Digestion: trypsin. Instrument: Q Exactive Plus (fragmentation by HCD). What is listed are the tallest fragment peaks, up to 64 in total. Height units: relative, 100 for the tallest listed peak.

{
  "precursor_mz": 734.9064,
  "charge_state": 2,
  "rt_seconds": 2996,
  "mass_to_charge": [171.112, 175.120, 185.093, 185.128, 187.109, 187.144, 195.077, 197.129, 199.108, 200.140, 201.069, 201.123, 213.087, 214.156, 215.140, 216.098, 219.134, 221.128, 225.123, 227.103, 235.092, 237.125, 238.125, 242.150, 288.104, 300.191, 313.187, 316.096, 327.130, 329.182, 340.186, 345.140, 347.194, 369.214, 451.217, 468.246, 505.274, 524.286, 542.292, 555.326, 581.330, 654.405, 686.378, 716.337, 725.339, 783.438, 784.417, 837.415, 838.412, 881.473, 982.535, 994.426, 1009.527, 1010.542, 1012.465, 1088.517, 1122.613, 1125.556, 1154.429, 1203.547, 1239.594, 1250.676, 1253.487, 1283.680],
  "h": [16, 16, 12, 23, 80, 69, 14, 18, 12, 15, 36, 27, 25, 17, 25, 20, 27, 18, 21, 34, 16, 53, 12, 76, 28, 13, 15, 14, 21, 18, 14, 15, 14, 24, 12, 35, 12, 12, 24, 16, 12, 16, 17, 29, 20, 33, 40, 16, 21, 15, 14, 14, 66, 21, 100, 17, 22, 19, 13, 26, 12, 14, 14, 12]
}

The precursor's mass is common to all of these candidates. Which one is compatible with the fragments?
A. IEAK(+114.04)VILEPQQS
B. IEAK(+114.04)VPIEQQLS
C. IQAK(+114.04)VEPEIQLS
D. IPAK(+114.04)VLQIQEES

C fits best.

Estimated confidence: 0.99
Fragment ions: {"219.134": "y2 +LS", "347.194": "y3 +Q", "686.378": "y6 +PEI", "242.150": "b2 +IQ", "313.187": "b3 +A", "555.326": "b4 +K(+114.04)", "783.438": "b6 +VE", "1009.527": "b8 +PE", "505.274": "b8^2", "1122.613": "b9 +I", "1250.676": "b10 +Q", "201.123": "y2-H2O", "329.182": "y3-H2O", "225.123": "b2-NH3", "214.156": "a2", "340.186": "internal PEI", "468.246": "internal PEIQ", "542.292": "internal AK(+114.04)VE", "581.330": "internal PEIQL"}